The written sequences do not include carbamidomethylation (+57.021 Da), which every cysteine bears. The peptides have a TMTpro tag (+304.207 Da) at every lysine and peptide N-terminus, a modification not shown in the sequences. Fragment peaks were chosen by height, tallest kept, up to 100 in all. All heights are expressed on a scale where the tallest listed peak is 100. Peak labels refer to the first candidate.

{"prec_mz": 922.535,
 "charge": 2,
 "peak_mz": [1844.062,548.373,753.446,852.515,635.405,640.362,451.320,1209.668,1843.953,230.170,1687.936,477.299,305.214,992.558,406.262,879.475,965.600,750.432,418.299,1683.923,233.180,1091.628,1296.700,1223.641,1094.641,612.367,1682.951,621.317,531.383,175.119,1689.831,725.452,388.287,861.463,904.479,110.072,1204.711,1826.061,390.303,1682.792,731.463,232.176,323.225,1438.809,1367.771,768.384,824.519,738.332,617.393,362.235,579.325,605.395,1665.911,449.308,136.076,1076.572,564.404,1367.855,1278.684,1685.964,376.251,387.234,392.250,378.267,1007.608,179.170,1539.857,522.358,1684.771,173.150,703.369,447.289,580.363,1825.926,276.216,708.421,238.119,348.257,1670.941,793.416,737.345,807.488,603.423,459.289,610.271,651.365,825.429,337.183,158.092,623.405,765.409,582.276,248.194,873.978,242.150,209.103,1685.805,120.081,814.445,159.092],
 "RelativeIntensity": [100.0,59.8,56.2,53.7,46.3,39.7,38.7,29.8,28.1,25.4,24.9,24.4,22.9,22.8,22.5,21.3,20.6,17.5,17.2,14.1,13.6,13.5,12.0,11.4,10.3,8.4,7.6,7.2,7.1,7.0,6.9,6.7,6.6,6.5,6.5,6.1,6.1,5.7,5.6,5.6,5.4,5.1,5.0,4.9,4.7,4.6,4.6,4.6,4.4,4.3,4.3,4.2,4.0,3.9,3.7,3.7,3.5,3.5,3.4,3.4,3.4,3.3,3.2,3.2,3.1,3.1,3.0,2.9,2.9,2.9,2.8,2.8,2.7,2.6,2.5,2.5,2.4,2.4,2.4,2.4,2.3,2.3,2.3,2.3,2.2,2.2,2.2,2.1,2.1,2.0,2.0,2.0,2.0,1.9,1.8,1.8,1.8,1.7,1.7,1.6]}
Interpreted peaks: 451.320 = y1+ +K, 548.373 = y2+ +P, 635.405 = y3+ +S, 750.432 = y4+ +D, 879.475 = y5+ +Q(deam), 992.558 = y6+ +I, 1091.628 = y7+ +V, 1204.711 = y8+ +L, 1367.771 = y9+ +Y, 1438.809 = y10+ +A, 406.262 = b1+ +T, 477.299 = b2+ +A, 640.362 = b3+ +Y, 753.446 = b4+ +L, 852.515 = b5+ +V, 965.600 = b6+ +I, 1094.641 = b7+ +Q(deam), 1209.668 = b8+ +D, 1296.700 = b9+ +S, 617.393 = y3-H2O+, 861.463 = y5-H2O+, 459.289 = b2-H2O+, 1278.684 = b9-H2O+, 378.267 = a1+, 449.308 = a2+, 612.367 = a3+, 725.452 = a4+, 824.519 = a5+, 1844.062 = p+, 136.076 = imm Y, 305.214 = tag ion
Likeliest peptide: TAYLVIQ(deam)DSPK (confidence 0.99)
Modifications: deamidation on Q7
Formula: C72[13C]14H140N14[15N]4O25
Theoretical neutral mass: 1843.0588 Da
Cleavages seen: 10 of 10
Observed mass: 1843.055 Da
Residues the ladder does not order: none

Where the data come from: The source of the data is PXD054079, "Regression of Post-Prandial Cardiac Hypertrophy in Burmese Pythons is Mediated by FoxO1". The sample analysed here came from Python bivittatus. Sample details: material: heart ventricle tissue; mixed: pooled feeding timepoints (TMT multiplex). Enzyme used for proteolysis: trypsin. Instrument: Q Exactive HF-X. Charge deconvolution was applied to those fragments whose charge was readable.